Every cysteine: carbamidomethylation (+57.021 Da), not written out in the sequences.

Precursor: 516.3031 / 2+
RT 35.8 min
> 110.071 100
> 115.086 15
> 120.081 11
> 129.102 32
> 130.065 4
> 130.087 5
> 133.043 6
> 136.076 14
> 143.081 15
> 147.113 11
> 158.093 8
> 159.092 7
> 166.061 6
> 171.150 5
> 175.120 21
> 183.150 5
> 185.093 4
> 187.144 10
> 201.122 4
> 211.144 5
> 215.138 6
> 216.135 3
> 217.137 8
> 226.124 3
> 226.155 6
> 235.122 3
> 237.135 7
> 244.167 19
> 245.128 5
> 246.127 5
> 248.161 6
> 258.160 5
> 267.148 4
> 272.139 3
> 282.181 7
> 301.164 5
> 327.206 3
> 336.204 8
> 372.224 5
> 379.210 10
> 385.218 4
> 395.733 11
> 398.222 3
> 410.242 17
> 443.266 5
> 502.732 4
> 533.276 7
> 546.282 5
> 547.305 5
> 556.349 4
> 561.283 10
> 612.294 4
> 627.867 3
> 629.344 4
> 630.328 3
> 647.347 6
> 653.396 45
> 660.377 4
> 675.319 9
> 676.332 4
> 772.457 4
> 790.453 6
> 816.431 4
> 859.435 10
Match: [Carbamyl]-VVHPLAQPK
Estimated confidence: good
Competing matches: none found
Molecular formula: C47H78N14O12
Error: -0.7 ppm
Bonds covered: 8 of 8
Organism: Homo sapiens
Order not fixed by the main ion series: none
Peaks accounted for: imm(H) 110.071, a1 115.086, y1-18 129.102, y1-17 130.087, b1 143.081, y1 147.113, int(PL-28) 183.150, int(PL) 211.144, y2-18 226.155, int(HP) 235.122, int(VH) 237.135, y2 244.167, int(PLA) 282.181, y6^2 327.206, y3 372.224, b3 379.210, y7^2 395.733, int(PLAQ) 410.242, y4 443.266, y5 556.349, y6 653.396, b6 660.377, y7 790.453

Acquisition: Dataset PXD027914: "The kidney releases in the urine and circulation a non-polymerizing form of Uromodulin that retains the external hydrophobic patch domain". Organism: Homo sapiens. The digesting enzyme was trypsin. The peptide ions were fragmented by HCD.